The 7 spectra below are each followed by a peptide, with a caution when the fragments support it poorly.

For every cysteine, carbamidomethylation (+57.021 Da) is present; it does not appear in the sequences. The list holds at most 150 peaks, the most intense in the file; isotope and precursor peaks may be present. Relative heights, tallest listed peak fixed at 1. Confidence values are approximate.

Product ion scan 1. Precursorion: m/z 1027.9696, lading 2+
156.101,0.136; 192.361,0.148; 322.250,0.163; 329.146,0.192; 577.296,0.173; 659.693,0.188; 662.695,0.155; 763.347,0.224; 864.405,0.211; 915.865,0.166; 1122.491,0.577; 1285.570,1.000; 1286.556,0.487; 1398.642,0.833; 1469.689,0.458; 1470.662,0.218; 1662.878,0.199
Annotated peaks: int AQE = 329.146 | y5 = 577.296 | y7 = 763.347 | y8 = 864.405 | y10 = 1122.491 | y11 = 1285.570 | y11 isotope = 1286.556 | y12 = 1398.642 | y13 = 1469.689
Sequences that fit:
1. GAQEAQALYEETADSVESR isolated at M+1	probable, 90%
Chemical formula: C84H132N24O36 | Explained intensity: 75%

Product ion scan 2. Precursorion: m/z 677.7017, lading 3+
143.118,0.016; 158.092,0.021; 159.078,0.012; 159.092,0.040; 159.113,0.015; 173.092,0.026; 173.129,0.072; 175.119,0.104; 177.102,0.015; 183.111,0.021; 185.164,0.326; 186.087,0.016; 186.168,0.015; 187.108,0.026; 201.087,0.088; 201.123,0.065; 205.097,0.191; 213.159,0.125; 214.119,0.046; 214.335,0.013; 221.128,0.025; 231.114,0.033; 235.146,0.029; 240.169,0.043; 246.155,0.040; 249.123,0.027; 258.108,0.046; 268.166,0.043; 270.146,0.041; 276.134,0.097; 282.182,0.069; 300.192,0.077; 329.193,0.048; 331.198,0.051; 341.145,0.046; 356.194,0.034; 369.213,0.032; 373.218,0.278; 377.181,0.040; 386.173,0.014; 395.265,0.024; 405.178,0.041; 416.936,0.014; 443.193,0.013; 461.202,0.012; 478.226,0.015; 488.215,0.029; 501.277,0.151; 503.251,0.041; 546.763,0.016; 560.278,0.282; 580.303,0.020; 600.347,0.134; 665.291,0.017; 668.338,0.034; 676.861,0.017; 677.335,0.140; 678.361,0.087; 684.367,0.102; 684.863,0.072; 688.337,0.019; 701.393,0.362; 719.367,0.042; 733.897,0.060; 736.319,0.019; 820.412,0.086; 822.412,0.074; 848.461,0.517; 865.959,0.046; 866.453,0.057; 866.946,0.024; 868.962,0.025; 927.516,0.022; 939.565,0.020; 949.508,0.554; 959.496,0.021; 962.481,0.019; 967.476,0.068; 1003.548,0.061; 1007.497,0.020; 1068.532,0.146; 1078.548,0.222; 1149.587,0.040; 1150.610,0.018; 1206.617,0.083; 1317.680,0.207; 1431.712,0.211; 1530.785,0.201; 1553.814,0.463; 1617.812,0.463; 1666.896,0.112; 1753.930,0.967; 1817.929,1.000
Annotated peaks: y1-NH3 = 158.092 | y1 = 175.119 | a2 = 185.164 | a2 isotope = 186.168 | b2 = 213.159 | b3-H2O = 282.182 | b3 = 300.192 | b4-H2O = 395.265 | y10(2+) = 580.303 | y16(2+) = 865.959 | y16(2+) isotope = 866.453 | y16(2+) 2nd isotope = 866.946 | y12 = 1317.680 | y13 = 1431.712 | y14 = 1530.785 | y15-CH4SO = 1553.814 | y15 = 1617.812 | y16-CH4SO = 1666.896 | y17-CH4SO = 1753.930 | y17 = 1817.929
Sequences that fit:
1. LVSLSVNSAGAPRPYPVM[Oxidation]R isolated at M+1	favoured, 75%
2. another sequence or form	outside chance, 25%

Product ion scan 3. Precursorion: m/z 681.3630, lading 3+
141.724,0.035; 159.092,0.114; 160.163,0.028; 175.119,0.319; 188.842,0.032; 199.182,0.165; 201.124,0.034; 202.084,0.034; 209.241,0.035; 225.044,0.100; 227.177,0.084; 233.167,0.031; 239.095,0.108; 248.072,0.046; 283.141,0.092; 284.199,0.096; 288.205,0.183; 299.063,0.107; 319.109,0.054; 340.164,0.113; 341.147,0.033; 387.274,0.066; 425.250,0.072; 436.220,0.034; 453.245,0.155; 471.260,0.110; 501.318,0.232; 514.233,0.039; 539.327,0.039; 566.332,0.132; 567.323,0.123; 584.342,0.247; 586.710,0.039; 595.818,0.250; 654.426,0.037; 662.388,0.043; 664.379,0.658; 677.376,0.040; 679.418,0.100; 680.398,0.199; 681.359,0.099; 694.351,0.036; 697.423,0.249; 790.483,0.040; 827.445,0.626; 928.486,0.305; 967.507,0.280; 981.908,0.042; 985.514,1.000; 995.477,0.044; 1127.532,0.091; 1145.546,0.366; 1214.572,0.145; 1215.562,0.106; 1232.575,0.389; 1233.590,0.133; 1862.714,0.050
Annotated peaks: y1 = 175.119 | int LI-CO = 199.182 | int LS = 201.124 | int LI = 227.177 | int SC = 248.072 | b2-H2O = 283.141 | int GLI = 284.199 | y2 = 288.205 | int CGT = 319.109 | b3-H2O = 340.164 | b3-NH3 = 341.147 | y3 = 387.274 | b4-H2O = 453.245 | b4 = 471.260 | y4 = 501.318 | b5-H2O = 566.332 | b5-NH3 = 567.323 | b5 = 584.342 | y5 = 664.379 | b6-H2O = 679.418 | prec(3+) = 681.359 | b6 = 697.423 | y6 = 827.445 | y7 = 928.486 | y8-H2O = 967.507 | y8 = 985.514 | y9-H2O = 1127.532 | y9 = 1145.546 | y10-H2O = 1214.572 | y10-H2O isotope = 1215.562 | y10 = 1232.575 | y10 isotope = 1233.590
Sequences that fit:
1. EK[Carbamyl]GLILLSCGTYYNVIR	probable, 90%
Chemical formula: C91H148N24O27S | Error: +0.3 ppm | Explained intensity: 81%

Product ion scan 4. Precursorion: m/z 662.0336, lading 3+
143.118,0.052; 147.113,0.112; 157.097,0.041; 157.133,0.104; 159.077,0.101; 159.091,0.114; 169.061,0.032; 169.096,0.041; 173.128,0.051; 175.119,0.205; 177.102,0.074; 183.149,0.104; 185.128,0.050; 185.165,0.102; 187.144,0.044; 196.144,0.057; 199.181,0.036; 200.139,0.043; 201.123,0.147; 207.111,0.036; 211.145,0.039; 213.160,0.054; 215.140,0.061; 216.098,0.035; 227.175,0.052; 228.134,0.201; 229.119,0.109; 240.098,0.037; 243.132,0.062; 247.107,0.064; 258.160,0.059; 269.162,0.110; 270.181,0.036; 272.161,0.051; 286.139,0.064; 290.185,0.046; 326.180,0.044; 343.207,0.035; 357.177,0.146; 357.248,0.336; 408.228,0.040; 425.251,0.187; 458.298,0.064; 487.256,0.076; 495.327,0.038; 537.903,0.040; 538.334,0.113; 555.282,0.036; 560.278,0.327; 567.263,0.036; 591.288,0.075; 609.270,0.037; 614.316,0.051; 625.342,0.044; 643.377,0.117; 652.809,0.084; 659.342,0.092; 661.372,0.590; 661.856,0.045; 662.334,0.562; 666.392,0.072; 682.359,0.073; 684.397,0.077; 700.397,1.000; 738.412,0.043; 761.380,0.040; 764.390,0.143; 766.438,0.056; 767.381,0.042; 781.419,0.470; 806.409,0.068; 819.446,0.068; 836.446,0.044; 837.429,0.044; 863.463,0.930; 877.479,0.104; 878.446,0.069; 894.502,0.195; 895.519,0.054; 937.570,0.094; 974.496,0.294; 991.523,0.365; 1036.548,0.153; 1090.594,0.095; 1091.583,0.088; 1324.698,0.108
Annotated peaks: y1 = 147.113 | int GV = 157.097 | int PL-CO = 183.149 | int VI-CO = 185.165 | int VQ-CO = 200.139 | a2 = 201.123 | int PL = 211.145 | int VI = 213.160 | int VQ = 228.134 | b2 = 229.119 | int PK[Carbamyl] = 269.162 | int GVI = 270.181 | int PK[Carbamyl]G = 326.180 | b3 = 357.177 | y3 = 357.248 | int PK[Carbamyl]GV = 425.251 | y4 = 458.298 | y9-H2O(2+) = 487.256 | int PK[Carbamyl]GVI = 538.334 | y6 = 643.377 | b6 = 682.359 | y7 = 700.397 | b7-NH3 = 764.390 | b7 = 781.419 | y8 = 863.463 | b8-NH3 = 877.479 | b8 = 894.502 | b8 isotope = 895.519 | y9-NH3 = 974.496 | y9 = 991.523 | y10 = 1090.594 | y10 isotope = 1091.583 | b12-NH3 = 1324.698
Sequences that fit:
1. VEQPK[Carbamyl]GVIVQYGGQTPLK	probable, 90%
Chemical formula: C89H146N24O27 | Error: +0.0 ppm | Explained intensity: 57%

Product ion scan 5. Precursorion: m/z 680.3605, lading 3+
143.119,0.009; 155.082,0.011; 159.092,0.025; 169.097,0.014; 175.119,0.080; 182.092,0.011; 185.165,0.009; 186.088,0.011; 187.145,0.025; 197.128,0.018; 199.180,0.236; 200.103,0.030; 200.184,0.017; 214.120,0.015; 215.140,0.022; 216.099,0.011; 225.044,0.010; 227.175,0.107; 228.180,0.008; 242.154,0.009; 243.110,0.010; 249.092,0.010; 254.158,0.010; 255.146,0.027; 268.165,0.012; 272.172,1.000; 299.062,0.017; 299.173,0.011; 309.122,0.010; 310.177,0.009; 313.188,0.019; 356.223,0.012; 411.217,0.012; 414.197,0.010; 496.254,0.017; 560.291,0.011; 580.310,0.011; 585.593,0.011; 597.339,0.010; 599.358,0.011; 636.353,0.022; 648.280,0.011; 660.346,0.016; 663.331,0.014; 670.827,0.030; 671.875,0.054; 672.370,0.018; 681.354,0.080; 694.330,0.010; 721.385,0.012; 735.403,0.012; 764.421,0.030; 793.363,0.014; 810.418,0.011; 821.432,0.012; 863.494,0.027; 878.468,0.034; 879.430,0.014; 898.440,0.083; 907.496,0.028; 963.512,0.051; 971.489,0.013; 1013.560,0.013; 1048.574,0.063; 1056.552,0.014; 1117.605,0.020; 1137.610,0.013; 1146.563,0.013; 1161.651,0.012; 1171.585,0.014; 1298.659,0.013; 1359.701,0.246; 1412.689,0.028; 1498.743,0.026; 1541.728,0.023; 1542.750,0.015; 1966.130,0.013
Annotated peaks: y1 = 175.119 | int AN = 186.088 | a2 = 199.180 | a2 isotope = 200.184 | b2 = 227.175 | b2 isotope = 228.180 | int NGA = 243.110 | y2-H2O = 254.158 | y2-NH3 = 255.146 | y2 = 272.172 | b3 = 356.223 | int LENG = 414.197 | b6-H2O = 580.310 | y5 = 599.358 | b7-H2O = 694.330 | y12(2+) = 721.385 | y16-NH3(2+) = 898.440 | y7 = 907.496 | y17(2+) = 963.512
Sequences that fit:
1. LLENGANSSFVHK[Carbamyl]LVDPR	outside chance, 35%
2. another sequence or form	favoured, 65%

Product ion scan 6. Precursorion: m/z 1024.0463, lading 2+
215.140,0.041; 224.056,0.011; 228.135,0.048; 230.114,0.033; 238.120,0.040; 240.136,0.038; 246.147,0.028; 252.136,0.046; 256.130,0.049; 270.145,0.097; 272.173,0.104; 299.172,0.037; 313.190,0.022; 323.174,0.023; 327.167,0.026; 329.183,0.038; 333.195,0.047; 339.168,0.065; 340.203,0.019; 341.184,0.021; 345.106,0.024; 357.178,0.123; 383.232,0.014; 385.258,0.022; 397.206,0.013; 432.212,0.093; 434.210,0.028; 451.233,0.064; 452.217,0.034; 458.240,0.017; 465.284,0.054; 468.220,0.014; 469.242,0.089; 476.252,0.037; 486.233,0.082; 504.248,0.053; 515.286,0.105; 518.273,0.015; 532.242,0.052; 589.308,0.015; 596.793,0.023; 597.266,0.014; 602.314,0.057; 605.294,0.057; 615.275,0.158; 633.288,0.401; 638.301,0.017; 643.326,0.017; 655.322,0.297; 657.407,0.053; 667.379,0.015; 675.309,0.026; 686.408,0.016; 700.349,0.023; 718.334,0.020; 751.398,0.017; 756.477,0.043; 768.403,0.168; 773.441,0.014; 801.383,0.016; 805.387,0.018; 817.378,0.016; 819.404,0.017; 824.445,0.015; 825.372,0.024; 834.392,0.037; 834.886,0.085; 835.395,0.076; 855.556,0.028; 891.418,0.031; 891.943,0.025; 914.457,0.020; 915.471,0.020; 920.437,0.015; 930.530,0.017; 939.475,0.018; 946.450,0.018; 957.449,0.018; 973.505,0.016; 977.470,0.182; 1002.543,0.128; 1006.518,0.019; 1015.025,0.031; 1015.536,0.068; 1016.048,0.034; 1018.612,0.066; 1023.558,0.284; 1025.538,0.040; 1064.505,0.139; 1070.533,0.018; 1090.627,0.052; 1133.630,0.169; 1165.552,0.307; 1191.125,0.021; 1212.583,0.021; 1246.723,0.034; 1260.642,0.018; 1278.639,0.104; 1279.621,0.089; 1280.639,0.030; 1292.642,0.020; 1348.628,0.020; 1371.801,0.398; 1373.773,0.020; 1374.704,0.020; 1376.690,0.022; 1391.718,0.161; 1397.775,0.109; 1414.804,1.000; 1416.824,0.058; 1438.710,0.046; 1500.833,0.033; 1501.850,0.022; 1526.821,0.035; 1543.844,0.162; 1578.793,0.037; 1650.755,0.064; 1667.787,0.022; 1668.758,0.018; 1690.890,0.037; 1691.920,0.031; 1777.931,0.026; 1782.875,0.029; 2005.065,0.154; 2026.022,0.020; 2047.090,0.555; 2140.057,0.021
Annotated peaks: int PAS-H2O = 238.120 | b3-H2O = 252.136 | int PAS = 256.130 | b3 = 270.145 | y2 = 272.173 | a4 = 329.183 | b4-H2O = 339.168 | b4 = 357.178 | y3 = 385.258 | int PAID = 397.206 | a5 = 476.252 | b5-H2O = 486.233 | b5 = 504.248 | int PASFE = 532.242 | a6 = 605.294 | b6-H2O = 615.275 | b6 = 633.288 | y5 = 657.407 | y6 = 756.477 | b8 = 801.383 | y7 = 855.556 | b9 = 914.457 | b9 isotope = 915.471 | y17(2+) = 973.505 | prec-H2O(2+) = 1015.025 | prec-NH3(2+) = 1015.536 | prec-NH3(2+) isotope = 1016.048 | y8 = 1018.612 | y9 = 1133.630 | y10 = 1246.723 | y12-NH3 = 1397.775 | y12 = 1414.804 | y13-NH3 = 1526.821 | y13 = 1543.844 | y14 = 1690.890 | y14 isotope = 1691.920 | y15 = 1777.931 | prec = 2047.090
Sequences that fit:
1. TPASFEPAIDYVVTK[Carbamyl]IPR	probable, 90%
Chemical formula: C94H147N23O28 | Error: -0.3 ppm | Explained intensity: 46%

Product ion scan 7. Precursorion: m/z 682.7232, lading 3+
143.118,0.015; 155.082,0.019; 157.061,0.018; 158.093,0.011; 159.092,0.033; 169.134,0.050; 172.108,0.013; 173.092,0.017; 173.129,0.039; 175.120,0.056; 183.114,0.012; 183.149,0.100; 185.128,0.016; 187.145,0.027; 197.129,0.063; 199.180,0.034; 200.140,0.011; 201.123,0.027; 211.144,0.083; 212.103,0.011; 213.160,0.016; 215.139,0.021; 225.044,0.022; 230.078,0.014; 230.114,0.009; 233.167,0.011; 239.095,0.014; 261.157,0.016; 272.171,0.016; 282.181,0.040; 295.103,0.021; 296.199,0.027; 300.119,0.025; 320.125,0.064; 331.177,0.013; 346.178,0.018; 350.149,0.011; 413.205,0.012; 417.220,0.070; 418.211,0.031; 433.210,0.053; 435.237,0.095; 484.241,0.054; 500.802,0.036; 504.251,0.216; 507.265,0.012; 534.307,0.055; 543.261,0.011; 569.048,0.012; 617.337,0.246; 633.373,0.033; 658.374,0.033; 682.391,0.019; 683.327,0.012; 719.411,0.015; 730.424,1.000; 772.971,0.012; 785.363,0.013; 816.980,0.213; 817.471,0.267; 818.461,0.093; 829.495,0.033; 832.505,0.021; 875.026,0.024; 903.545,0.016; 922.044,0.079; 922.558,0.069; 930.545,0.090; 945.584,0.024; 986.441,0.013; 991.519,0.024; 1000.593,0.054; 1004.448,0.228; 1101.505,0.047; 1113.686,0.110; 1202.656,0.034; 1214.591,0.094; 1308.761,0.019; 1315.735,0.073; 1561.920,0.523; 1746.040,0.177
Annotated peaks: y1-NH3 = 158.093 | int LS-CO = 173.129 | y1 = 175.120 | int LS-H2O = 183.114 | int PL-CO = 183.149 | int LA = 185.128 | int LT-CO = 187.145 | int LT-H2O = 197.129 | int LS = 201.123 | int PL = 211.144 | int LT = 215.139 | int PLA = 282.181 | b3 = 300.119 | b4 = 413.205 | y5 = 417.220 | b5 = 484.241 | y6 = 504.251 | y7 = 617.337 | b13(2+) = 658.374 | prec(3+) = 682.391 | y8 = 730.424 | y17(2+) = 816.980 | y17(2+) isotope = 817.471 | y19(2+) = 922.044 | y19(2+) isotope = 922.558 | b12 = 1202.656 | y14 = 1308.761 | b13 = 1315.735 | y16 = 1561.920 | y18 = 1746.040
Sequences that fit:
1. SDPLAPRPPLTGLILSGGGAR isolated at M+1	secure, 99%
Chemical formula: C90H153N27O27 | Explained intensity: 67%

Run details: Sample species: Pseudomonas aeruginosa BWHPSA046. Digestion protease: trypsin. Note that the instrument was Q Exactive Plus. Where isotope peaks gave a fragment's charge, it was converted to its singly charged m/z.